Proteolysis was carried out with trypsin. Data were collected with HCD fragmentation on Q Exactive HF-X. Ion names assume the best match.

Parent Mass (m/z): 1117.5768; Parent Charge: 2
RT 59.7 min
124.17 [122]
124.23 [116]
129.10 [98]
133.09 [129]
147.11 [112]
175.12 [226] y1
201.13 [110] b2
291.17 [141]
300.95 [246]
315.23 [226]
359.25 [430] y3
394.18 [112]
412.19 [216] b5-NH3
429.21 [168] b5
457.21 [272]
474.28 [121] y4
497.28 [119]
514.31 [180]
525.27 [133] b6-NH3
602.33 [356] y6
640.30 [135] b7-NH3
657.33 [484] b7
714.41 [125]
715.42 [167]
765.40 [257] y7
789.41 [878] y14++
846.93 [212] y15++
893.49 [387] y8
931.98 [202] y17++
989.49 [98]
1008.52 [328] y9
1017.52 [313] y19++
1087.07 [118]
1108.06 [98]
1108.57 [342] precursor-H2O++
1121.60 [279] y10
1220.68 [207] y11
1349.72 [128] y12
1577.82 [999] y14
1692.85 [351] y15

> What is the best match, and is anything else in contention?
SLGNGIDPMEVIDKYGADALR, 0.99

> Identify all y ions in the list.
y1, y3, y4, y6, y7, y8, y9, y10, y11, y12, y14, y15, y17 and y19.

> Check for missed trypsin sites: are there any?
Cleavage was missed after K14, for a total of 1.

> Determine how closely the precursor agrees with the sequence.
The theoretical value, m/z 1117.5597, yields a relative error of +15.3 ppm.